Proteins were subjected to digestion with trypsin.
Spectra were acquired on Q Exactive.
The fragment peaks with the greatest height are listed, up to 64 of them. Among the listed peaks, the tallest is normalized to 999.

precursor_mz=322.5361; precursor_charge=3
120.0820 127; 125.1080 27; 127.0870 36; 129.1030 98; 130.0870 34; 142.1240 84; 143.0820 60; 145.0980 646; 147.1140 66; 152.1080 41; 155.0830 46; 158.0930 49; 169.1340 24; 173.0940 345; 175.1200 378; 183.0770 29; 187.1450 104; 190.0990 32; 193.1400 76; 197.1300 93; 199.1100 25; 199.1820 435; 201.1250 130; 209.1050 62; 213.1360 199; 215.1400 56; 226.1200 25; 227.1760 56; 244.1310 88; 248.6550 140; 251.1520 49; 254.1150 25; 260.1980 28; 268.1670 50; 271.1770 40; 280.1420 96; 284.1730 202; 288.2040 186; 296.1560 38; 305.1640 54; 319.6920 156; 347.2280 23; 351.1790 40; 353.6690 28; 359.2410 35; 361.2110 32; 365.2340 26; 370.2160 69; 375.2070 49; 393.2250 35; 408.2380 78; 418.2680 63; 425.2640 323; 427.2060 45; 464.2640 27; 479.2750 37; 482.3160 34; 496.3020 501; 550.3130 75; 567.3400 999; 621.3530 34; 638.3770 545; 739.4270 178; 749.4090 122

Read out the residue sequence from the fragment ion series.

The 3+ precursor ion, m/z 322.5361, has neutral mass 964.586 Da.

Starting from water plus a proton (19.018), the y series reads from the C-terminus:
y1 175.1200: +156.1022 = R
y2 288.2040: +113.0840 = L/I
y3 425.2640: +137.0600 = H
y4 496.3020: +71.0380 = A
y5 567.3400: +71.0380 = A
y6 638.3770: +71.0370 = A
y7 739.4270: +101.0500 = T
Step from the last y ion to MH+: 226.17 = a mass that would fit L/I + L/I

Partial sequence: [gap 226.17]TAAAHLR. Read L as L or I.

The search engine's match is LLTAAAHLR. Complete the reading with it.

- LL: calculated 226.168, observed 226.17
The whole peptide comes to 964.582 Da, against 964.586 measured.

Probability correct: 99%
Peak labels: y1 (175.1200), y2 (288.2040), y3 (425.2640), y3^2 (213.1360), y4 (496.3020), y4^2 (248.6550), y5 (567.3400), y5^2 (284.1730), y6 (638.3770), y6^2 (319.6920), y7 (739.4270), y7^2 (370.2160), b2 (227.1760), y1-NH3 (158.0930), y2-NH3 (271.1770), y3-NH3 (408.2380), y4-NH3 (479.2750), y5-NH3 (550.3130), y6-NH3 (621.3530), y7-H2O^2 (361.2110), a2 (199.1820), int(AA) (143.0820), int(TA-CO) (145.0980), int(TA-H2O) (155.0830), int(TA) (173.0940), int(LT-CO) (187.1450), int(LT-H2O) (197.1300), int(AH) (209.1050), int(LT) (215.1400), int(TAA-H2O) (226.1200), int(TAA) (244.1310), int(HL) (251.1520), int(AAH) (280.1420), int(AAAH) (351.1790), int(AAHL) (393.2250)